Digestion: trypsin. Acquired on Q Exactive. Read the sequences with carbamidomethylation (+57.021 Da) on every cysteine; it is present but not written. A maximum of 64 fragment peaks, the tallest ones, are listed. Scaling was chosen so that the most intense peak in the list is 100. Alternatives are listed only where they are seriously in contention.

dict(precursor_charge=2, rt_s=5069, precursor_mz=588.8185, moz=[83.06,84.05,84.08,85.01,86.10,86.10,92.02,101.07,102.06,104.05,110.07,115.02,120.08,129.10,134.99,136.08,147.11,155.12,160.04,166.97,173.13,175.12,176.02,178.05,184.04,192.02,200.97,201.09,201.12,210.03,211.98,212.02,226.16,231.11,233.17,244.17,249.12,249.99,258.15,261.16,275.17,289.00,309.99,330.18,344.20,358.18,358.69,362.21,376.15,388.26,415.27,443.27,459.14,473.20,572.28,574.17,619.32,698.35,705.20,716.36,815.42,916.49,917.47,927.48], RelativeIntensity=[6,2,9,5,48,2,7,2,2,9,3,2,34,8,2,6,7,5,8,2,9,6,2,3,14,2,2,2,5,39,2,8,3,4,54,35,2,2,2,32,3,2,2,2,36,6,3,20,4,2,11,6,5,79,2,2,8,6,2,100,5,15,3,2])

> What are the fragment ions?
84.08: K-NH3 immonium, 86.10: L/I immonium, 120.08: F immonium, 129.10: y_1-H2O, 136.08: Y immonium, 147.11: y_1, 173.13: TV-CO internal, 201.12: TV internal, 226.16: y_2-H2O, 231.11: FT-H2O internal, 233.17: a_2, 244.17: y_2, 249.12: FT internal, 261.16: b_2, 344.20: b_3-H2O, 358.18: PPY internal, 358.69: y_6++, 362.21: b_3, 376.15: PYD internal, 443.27: b_4-H2O, 473.20: PPYD internal, 619.32: y_5, 698.35: y_6-H2O, 716.36: y_6, 916.49: y_8

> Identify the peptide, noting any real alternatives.
LFTVPPYDPK (confidence 99%)